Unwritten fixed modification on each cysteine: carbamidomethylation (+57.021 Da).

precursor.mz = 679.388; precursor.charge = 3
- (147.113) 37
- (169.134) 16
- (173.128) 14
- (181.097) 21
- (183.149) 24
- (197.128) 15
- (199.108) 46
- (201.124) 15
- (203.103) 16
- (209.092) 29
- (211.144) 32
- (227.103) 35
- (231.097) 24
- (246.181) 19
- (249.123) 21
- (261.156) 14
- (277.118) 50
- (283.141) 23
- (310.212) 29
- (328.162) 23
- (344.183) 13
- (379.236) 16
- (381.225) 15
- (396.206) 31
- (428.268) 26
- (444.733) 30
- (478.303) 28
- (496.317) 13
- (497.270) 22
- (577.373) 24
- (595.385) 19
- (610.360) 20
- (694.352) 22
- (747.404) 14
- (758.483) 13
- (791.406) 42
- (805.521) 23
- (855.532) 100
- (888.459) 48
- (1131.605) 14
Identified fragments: 147.113 is y1; 381.225 is y3; 694.352 is y6; 791.406 is y7; 396.206 is y7(2+); 888.459 is y8; 444.733 is y8(2+); 197.128 is b2; 310.212 is b3; 496.317 is b5; 595.385 is b6; 805.521 is b8; 478.303 is b5-18; 577.373 is b6-18; 169.134 is a2; 344.183 is internal IET
Potential peptides:
#1 VPIVSVPIIETPPPDTPHK: 0.98
Modified residues: none
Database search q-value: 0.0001
Species: Caenorhabditis elegans
Observed mass: 2035.142 Da
Order taken from the database: V1-P2, V4-S5, P7-I8, I9-T11, P14-T16, P17-H18

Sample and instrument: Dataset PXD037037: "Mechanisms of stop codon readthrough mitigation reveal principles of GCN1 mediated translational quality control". The study's record names Caenorhabditis elegans and Homo sapiens. Cleavage enzyme: trypsin. Instrument: Q Exactive HF (fragmentation by HCD).